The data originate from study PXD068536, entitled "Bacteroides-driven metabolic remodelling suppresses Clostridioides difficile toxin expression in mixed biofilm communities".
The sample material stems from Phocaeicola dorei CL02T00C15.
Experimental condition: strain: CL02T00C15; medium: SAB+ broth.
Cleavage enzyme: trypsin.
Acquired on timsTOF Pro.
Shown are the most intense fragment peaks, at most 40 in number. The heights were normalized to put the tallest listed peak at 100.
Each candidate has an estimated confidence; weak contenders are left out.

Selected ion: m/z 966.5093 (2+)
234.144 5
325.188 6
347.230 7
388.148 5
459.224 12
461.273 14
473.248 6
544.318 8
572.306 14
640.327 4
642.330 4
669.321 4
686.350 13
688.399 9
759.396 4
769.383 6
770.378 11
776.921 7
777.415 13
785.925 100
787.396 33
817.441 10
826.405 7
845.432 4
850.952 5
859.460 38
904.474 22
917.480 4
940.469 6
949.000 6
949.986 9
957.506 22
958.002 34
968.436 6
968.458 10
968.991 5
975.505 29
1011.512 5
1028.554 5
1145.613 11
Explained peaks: y2 at 234.144, y3 at 347.230, y4 at 461.273, y6 at 688.399, y7 at 817.441, y8 at 904.474, y9 at 975.505, y11 at 1145.613, y15²⁺ at 785.925, y16²⁺ at 859.460, b4 at 459.224, b5 at 572.306, b6 at 686.350, b7 at 787.396, b9 at 957.506, y15-H2O²⁺ at 776.921, y15-NH3²⁺ at 777.415, y16-NH3²⁺ at 850.952, b6-NH3 at 669.321, b7-H2O at 769.383, b7-NH3 at 770.378, b8-H2O at 826.405, b9-NH3 at 940.469, b10-NH3 at 1011.512, precursor-NH3²⁺ at 958.002, int(PLN) at 325.188
Proposed sequence: VDFPLNTGLASENLNLSK
Match confidence: firm
Modifications: none
Chemical formula: C85H138N22O29
Calculated mass: 1931.0000 Da
Precursor mass error: +2.1 ppm
Matched intensity: 85%
Backbone bonds with an ion: 13 of 17
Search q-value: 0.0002
Observed mass: 1931.004 Da